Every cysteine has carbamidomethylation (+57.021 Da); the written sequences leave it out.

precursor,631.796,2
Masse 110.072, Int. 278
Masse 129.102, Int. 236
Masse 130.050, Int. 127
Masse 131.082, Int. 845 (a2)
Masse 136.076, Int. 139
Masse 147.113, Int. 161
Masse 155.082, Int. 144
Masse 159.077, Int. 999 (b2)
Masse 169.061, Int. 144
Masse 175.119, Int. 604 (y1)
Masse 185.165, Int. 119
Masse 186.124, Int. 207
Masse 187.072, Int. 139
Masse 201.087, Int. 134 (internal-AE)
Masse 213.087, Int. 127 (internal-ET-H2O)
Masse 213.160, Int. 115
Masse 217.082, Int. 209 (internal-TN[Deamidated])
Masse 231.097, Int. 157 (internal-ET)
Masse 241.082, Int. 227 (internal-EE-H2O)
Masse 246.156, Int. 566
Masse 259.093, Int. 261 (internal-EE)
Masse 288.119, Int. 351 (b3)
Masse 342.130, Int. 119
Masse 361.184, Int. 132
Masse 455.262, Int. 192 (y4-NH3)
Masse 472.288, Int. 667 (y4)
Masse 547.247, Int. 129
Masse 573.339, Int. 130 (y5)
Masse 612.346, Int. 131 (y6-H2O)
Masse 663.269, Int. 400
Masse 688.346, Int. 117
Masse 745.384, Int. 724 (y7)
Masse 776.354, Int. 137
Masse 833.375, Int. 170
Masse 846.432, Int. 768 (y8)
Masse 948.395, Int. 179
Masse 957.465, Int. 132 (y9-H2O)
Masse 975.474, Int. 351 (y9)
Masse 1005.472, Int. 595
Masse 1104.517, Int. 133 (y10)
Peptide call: SAEETN[Deamidated]GTPSLR
Conf.: 0.98
Alternative assignments: none
Modifications: deamidation on N6; Elemental formula: C50H83N15O23; Matched intensity: 62%; Bonds covered: 7 of 11; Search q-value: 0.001; Precursor neutral mass: 1261.577 Da; Order not fixed by the main ion series: S1-A2, N6-G7, P9-L11

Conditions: Species in the dataset: Spodoptera frugiperda and Trichoplusia ni. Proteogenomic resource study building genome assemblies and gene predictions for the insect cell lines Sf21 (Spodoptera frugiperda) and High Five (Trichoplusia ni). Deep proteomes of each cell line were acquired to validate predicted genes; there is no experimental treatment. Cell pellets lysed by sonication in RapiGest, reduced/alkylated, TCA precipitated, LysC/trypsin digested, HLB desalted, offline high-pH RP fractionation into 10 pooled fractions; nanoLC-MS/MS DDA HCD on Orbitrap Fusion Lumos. Experimental condition: strain: Sf21; material: cells; extract: tryptic peptides, high pH reversed-phase prefractionated; method: MaxQuant Andromeda peak list, HCD FTMS. The digesting enzyme was trypsin. Fragment m/z values are singly charged equivalents where a charge could be assigned, and as recorded otherwise.